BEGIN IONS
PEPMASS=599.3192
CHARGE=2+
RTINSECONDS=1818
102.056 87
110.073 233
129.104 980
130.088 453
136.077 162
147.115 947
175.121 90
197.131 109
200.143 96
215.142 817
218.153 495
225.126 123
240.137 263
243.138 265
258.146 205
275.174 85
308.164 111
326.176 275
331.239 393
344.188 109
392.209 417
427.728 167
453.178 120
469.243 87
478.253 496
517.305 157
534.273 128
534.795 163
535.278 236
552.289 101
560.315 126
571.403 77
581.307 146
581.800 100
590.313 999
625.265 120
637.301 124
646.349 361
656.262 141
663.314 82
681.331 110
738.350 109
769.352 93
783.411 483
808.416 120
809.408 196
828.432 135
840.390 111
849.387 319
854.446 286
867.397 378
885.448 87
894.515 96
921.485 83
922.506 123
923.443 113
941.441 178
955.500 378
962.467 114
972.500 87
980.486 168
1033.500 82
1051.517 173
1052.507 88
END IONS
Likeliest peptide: ELTAHEADIAK (confident)
Share of listed intensity explained: 74% | Cleavages seen: 9 of 10 | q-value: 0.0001 | Order not shown by the fragments: A7-D8
Peak identities: a1 102.06, H immonium 110.07, y1-H2O 129.10, y1-NH3 130.09, y1 147.12, y2-H2O 200.14, a2 215.14, y2 218.15, b2-H2O 225.13, b2 243.14, b3-H2O 326.18, y3 331.24, b3 344.19, y7^2 392.21, y8^2 427.73, int. HEAD 453.18, y9-H2O^2 469.24, y9^2 478.25, y5 517.31, b5-H2O 534.27, y10^2 534.80, b5 552.29, precursor-H2O^2 590.31, y6 646.35, b6-H2O 663.31, b6 681.33, y7 783.41, b8-H2O 849.39, y8 854.45, b8 867.40, y9 955.50, b9-H2O 962.47, b9 980.49, b10 1051.52

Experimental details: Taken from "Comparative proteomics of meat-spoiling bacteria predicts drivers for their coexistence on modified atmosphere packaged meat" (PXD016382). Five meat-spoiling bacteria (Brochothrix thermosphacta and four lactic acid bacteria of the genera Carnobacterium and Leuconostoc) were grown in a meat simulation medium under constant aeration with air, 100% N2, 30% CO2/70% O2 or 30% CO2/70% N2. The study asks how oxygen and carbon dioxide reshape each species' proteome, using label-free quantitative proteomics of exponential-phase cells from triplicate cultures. The sample: material: bacterial cells; medium: meat simulation medium; time: exponential growth phase. Enzyme used for proteolysis: trypsin. Mass spectrometer: Q Exactive HF-X. Fragmentation method: HCD.